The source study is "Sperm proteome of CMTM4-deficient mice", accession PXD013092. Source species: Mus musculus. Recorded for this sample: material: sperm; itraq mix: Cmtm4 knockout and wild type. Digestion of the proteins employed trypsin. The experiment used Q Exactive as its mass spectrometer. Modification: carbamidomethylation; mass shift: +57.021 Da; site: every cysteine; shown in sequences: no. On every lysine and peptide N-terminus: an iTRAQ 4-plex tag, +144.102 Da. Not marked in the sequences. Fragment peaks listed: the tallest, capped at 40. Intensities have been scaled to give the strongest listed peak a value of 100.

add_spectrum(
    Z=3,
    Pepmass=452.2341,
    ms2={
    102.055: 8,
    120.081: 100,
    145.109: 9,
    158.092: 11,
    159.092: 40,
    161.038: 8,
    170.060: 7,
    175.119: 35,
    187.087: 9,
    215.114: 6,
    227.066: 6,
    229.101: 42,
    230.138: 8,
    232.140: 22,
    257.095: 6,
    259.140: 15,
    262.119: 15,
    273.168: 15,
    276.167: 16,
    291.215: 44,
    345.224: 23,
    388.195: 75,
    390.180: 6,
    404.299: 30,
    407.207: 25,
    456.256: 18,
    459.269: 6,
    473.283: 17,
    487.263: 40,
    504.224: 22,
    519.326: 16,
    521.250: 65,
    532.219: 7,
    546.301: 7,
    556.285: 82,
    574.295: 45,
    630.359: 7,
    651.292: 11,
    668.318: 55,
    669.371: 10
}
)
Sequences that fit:
1. QDVSIFNMTR - 0.99
Elemental formula: C55[13C]3H95N16[15N]O18S
Precursor mass error: -2.1 ppm
Share of listed intensity explained: 67%
Bond coverage: 9 of 9
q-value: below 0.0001
Protein: Fructose-bisphosphate aldolase (Aldoart1, A6ZI46)
Explained peaks:
mz,ion
120.081,immonium F
556.285,b4-H2O
388.195,b2
521.250,y4
668.318,y5
574.295,b4
487.263,b3
175.119,y1
407.207,y3
504.224,y4-NH3
276.167,y2
259.140,y2-NH3
262.119,FN internal
273.168,b1
158.092,y1-NH3
651.292,y5-NH3
669.371,b5-H2O
145.109,cleaved tag
546.301,a4
459.269,a3
390.180,y3-NH3